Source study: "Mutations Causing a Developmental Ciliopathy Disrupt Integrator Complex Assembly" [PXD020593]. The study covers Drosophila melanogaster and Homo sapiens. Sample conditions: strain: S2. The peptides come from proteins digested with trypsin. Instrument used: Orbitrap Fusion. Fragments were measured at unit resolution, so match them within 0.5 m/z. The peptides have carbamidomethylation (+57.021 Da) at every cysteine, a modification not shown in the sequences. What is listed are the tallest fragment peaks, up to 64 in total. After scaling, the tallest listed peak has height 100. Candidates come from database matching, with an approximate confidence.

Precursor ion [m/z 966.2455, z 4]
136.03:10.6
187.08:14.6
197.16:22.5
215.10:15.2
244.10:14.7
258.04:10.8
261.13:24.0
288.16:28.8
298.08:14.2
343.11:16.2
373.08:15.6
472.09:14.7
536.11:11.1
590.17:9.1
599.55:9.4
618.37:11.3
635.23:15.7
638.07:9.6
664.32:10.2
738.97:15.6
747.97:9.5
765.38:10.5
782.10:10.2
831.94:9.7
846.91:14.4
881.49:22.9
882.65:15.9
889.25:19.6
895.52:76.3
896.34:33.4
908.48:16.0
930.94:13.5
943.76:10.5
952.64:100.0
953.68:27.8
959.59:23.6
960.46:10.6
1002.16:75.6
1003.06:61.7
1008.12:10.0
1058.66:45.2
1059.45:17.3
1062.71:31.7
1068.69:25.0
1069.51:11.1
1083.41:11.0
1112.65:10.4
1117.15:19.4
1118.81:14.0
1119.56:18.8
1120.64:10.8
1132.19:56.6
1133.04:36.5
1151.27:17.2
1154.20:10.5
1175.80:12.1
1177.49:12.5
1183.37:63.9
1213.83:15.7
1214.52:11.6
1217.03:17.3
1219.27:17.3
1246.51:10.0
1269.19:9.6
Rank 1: LTTPTYGDLNHLVSLTMSGVTTCLRFPGQLNADLR (99%)
Formula: C168H273N47O53S2; Intensity explained: 31%; Cleavages seen: 13 of 34; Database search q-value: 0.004; Precursor neutral mass: 3860.953 Da; Residues whose order the peaks leave open: L1-T2, P4-T5, G7-V13, M17-S18, T21-A32, L34-R35
Ion assignments: 136.03 (Y immonium), 187.08 (a2), 197.16 (b2-H2O), 215.10 (b2), 288.16 (y2), 298.08 (b3-H2O), 881.49 (y15(2+)), 930.94 (y16(2+)), 959.59 (y17(2+)), 1058.66 (b10-H2O), 1062.71 (y29(3+)), 1068.69 (y19(2+)), 1112.65 (y10-H2O), 1117.15 (y30(3+)), 1119.56 (y20(2+)), 1154.20 (b32(3+)), 1175.80 (y21(2+)), 1183.37 (y32(3+)), 1219.27 (y22(2+))